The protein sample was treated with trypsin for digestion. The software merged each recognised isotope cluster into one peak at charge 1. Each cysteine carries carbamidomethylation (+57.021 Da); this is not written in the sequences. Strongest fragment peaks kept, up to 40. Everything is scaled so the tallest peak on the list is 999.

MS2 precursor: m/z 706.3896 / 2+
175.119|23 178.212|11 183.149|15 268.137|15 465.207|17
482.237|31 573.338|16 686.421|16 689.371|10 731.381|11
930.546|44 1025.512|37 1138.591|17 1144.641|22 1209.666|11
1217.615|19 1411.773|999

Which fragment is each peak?
y(1) +R = 175.119, y(5) = 573.338, y(6) +L = 686.421, y(8) +ML = 930.546, y(10) +VD = 1144.641, b(2) +(pyro)-QR = 268.137, b(4) +VD = 482.237, b(9) = 1025.512, b(10) +L = 1138.591, b(4)-NH3 = 465.207, prec = 1411.773

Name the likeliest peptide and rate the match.
#1 (pyro)-QRVDMLLGELVR: secure

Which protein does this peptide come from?
Mediator of RNA polymerase II transcription subunit 6 (LOC113504853, A0A7E5WQW2, Trichoplusia ni), residues 190 to 201.

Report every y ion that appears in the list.
y1, y5, y6, y8 and y10.